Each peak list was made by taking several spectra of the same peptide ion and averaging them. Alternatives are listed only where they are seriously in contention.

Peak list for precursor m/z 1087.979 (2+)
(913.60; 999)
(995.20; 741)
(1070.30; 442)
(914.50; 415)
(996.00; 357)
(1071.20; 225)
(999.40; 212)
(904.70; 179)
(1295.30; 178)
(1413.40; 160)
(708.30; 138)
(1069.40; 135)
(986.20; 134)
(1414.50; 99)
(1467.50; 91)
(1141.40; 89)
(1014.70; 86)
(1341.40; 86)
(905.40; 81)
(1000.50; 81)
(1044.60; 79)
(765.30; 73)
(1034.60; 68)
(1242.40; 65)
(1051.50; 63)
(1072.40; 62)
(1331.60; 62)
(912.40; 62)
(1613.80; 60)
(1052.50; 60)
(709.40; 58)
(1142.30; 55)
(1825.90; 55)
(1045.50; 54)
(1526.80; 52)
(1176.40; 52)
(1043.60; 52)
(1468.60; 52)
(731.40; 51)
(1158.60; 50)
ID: SVYPDSLGNTAASFDDDWSK
Match confidence: 0.99
Chemical formula: C95H135N23O36; Bonds covered: 12 of 19; From protein: Synaptojanin-1 (Synj1, Q62910); Residues: 1504-1523; Residues the ladder does not order: P4-D5, G8-N9, D15-K20
Peak annotations:
- y17^2, 913.60
- y18^2, 995.20
- y9, 1070.30
- y9+i, 1071.20
- y8, 999.40
- y13, 1413.40
- y13+i, 1414.50
- y10, 1141.40
- a9, 905.40
- y8+i, 1000.50
- y19^2, 1044.60
- y6, 765.30
- b10, 1034.60
- y11, 1242.40
- y7, 912.40
- y15, 1613.80
- y10+i, 1142.30
- y17, 1825.90
- y14, 1526.80
- b12, 1176.40
- b12-H2O, 1158.60

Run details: organism=Rattus norvegicus. The fragmentation method was CID. Fragments were measured at unit resolution, so match them within 0.5 m/z.